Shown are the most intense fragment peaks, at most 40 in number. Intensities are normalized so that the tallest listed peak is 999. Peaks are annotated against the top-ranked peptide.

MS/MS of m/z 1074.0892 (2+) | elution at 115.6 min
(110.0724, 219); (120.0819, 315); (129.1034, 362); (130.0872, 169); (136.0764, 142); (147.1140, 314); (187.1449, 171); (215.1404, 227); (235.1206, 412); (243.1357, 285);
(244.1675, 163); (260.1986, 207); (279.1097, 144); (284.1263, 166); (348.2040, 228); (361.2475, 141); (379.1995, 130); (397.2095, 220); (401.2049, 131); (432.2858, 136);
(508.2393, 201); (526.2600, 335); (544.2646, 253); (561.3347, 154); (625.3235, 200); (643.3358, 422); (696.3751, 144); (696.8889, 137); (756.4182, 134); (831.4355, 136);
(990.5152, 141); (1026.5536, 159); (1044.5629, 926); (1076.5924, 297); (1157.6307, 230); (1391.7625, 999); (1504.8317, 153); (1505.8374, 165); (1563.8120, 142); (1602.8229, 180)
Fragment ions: {"y1 +K": 147.1140, "y2 +L": 260.1986, "y3 +T": 361.2475, "y4 +A": 432.2858, "y10": 1044.5629, "y13 +PHL": 1391.7625, "b2 +EL": 243.1357, "b5 +ATE": 544.2646, "b6 +V": 643.3358, "b7 +L": 756.4182, "y1-H2O": 129.1034, "y1-NH3": 130.0872, "y10-H2O": 1026.5536, "b4-H2O": 397.2095, "b5-H2O": 526.2600, "b6-H2O": 625.3235, "a2": 215.1404, "internal PH": 235.1206, "internal LPH": 348.2040, "internal ATEV": 401.2049, "imm H": 110.0724}
First choice: ELATEVLPHLPTAVDEATLK (99%)
PTMs: none
Chemical formula: C96H159N23O32
Calculated monoisotopic mass: 2146.1522 Da
Error: +5.4 ppm
Share of listed intensity explained: 66%
Backbone bonds with an ion: 9 of 19
Species: Candida albicans
Observed mass: 2146.164 Da

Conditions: The analysed material came from Candida albicans. The sample: material: isolated mitochondria; extract: FASP trypsin digest. Proteins were subjected to digestion with trypsin. Spectra were recorded on LTQ Orbitrap Elite using HCD fragmentation.